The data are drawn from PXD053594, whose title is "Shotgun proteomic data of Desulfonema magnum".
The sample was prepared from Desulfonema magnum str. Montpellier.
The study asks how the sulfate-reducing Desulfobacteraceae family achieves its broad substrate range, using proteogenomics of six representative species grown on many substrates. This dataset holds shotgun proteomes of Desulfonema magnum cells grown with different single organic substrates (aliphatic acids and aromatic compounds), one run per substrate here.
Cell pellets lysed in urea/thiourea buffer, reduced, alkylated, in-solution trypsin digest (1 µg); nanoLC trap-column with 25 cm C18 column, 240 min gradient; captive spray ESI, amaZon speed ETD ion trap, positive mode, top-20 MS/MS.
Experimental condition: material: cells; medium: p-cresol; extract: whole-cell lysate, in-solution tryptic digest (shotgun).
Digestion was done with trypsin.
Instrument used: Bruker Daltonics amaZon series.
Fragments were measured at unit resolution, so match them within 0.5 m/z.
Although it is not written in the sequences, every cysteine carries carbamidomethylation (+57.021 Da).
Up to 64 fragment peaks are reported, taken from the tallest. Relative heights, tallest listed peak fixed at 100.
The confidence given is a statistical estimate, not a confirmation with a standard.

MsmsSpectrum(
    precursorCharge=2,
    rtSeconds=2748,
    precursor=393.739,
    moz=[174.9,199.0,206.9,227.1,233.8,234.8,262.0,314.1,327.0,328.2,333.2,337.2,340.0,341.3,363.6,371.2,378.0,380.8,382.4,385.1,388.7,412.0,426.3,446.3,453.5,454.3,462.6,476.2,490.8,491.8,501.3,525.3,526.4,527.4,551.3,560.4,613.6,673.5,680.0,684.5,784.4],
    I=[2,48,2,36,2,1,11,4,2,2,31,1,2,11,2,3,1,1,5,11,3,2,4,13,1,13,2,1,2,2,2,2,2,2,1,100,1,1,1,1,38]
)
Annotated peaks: 262.0 y2 +SR, 333.2 y3 +A, 446.3 y4 +I, 560.4 y5 +N, 227.1 b2 +II, 341.3 b3 +N, 454.3 b4 +I, 525.3 b5 +A, 199.0 a2, 426.3 a4
Peptide call: IINIASR
How sure: 0.99
Also possible: none found
Mods: none
Chemical formula: C34H63N11O10
Calculated mass: 785.4759 Da
Bonds covered: 4 of 6
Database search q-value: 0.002
From protein: 2-[hydroxy(Phenyl)methyl]-succinyl-CoA DH, subunit D (bhsD, A0A975BW47)
Residues: 136-142
Species: Desulfonema magnum
Residues whose order the peaks leave open: S6-R7